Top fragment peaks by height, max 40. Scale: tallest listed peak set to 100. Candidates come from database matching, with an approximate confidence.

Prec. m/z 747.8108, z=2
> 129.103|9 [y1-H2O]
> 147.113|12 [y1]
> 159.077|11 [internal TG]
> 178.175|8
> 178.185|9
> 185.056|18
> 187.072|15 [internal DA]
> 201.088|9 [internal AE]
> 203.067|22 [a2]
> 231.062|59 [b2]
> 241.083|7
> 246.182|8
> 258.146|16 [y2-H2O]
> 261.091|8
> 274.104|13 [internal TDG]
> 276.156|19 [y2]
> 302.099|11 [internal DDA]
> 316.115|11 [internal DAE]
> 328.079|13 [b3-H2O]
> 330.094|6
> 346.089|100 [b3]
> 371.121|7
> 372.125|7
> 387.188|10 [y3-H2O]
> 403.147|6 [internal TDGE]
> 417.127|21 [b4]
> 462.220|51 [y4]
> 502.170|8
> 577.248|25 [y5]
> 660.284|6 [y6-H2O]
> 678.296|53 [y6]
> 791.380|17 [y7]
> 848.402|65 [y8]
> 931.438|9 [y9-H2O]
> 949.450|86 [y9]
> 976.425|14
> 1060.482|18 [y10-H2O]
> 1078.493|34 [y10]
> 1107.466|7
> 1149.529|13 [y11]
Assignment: DDDAETGLTDGEEK (0.99)
Modified residues: none
Elemental formula: C58H91N15O31
Calculated mass: 1493.6005 Da
Matched intensity: 87%
Backbone bonds with an ion: 11 of 13
Order taken from the database: G11-E12

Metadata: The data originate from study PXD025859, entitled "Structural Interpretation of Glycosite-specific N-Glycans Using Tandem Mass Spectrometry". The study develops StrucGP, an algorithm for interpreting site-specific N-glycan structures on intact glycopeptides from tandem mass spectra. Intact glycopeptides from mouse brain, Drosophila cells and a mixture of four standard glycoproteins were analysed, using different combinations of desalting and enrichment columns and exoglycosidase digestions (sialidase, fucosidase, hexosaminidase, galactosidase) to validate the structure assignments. The sample: organism: Mus musculus; material: brain; treatment: fucosidase. Digestion was done with trypsin. Data were collected with HCD fragmentation on Orbitrap Fusion Lumos.